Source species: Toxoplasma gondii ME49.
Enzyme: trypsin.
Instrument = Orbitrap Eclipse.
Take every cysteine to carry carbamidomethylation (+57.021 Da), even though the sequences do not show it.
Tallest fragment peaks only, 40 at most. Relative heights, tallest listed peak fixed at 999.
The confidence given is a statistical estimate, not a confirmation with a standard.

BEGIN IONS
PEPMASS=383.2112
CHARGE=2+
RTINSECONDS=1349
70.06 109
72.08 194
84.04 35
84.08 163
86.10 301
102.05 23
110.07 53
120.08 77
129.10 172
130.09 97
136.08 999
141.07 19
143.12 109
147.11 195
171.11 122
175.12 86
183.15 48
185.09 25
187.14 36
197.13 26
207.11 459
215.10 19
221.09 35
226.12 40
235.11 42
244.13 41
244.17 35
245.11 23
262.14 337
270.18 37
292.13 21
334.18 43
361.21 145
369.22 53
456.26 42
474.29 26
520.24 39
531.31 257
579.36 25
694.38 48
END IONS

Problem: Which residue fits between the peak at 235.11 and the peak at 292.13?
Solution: A gap of 57.02 fits glycine (G), residue mass 57.02.

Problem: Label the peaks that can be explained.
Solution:
ion	m/z
y1	147.11
y2	262.14
y3	361.21
y4	474.29
y5	531.31
y6	694.38
b2	235.11
b3	292.13
y1-H2O	129.10
y1-NH3	130.09
y2-H2O	244.13
y2-NH3	245.11
a2	207.11
int(GL-CO)	143.12
int(GL)	171.11
int(VD)	215.10
int(YG)	221.09
int(GLV)	270.18
int(YGL)	334.18
immonium V	72.08
immonium K-NH3	84.08
immonium L/I	86.10
immonium Y	136.08

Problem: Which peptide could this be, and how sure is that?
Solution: AYGLVDK - 99%

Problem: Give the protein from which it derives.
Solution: Cysteine repeat modular protein A (TGRH88_069420, A0A7J6K144), residues 892 to 898.

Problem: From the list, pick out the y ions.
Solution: y1, y2, y3, y4, y5 and y6.